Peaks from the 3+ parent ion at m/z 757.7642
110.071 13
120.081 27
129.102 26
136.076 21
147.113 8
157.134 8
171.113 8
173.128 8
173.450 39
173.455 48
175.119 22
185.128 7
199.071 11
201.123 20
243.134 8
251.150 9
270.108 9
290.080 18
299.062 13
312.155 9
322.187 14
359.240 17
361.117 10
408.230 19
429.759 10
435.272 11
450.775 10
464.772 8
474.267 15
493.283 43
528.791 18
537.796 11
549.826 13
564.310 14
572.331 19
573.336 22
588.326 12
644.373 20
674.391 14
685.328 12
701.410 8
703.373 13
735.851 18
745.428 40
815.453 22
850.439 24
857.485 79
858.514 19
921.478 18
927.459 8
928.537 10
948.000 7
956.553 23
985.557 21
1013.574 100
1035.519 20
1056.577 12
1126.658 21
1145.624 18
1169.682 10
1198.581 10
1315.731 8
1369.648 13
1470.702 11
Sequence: KTM(ox)LLAAIESALGVVNAVDIAR
Estimated confidence: confident, 99%
Alternative assignments: n/a
PTMs: oxidation on M3; Elemental formula: C99H175N27O31S; Explained intensity: 44%; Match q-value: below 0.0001; Protein match: Citrate lyase subunit beta (citE, A0AA86ANL9); Position in protein: 122-143; Measured neutral mass: 2270.271 Da
Assigned peaks: internal-LA-CO 157.134; internal-LG 171.113; y1 175.119; internal-LA 185.128; internal-IE 243.134; y3 359.240; b8++ 429.759; y4 474.267; b10-H2O++ 528.791; b10++ 537.796; b11-H2O++ 564.310; y5 573.336; y6 644.373; b6 674.391; b7 745.428; y8 857.485; b8 858.514; y9 956.553; y10 1013.574; b10-H2O 1056.577; y11 1126.658; b11 1145.624; b13 1315.731
Likely co-fragmented peptide: LHSHLLNIGLAC(cam)EVTGNYNAFMHIFR/4 at m/z 757.63, with b2 251.150; y2 322.187; y3 435.272; y4 572.331; b5 588.326; b6 701.410; y5 703.373; b7 815.453; y6 850.439; y7 921.478; b8 928.537; b9 985.557; y8 1035.519; b11 1169.682; y9 1198.581; y11 1369.648; y12 1470.702

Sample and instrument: Species listed for the study: Sulfurospirillum multivorans and Sulfurospirillum cavolei NBRC 109482. Proteomics of Sulfurospirillum multivorans and Sulfurospirillum cavolei to study fermentative hydrogen production. Cells were grown on pyruvate alone (fermentation) or pyruvate with fumarate as electron acceptor (respiration), and their proteomes were compared to identify the hydrogenase and enzymes involved in fermentation. The enzyme used for digestion was trypsin. Run on Orbitrap Fusion, fragmented with HCD.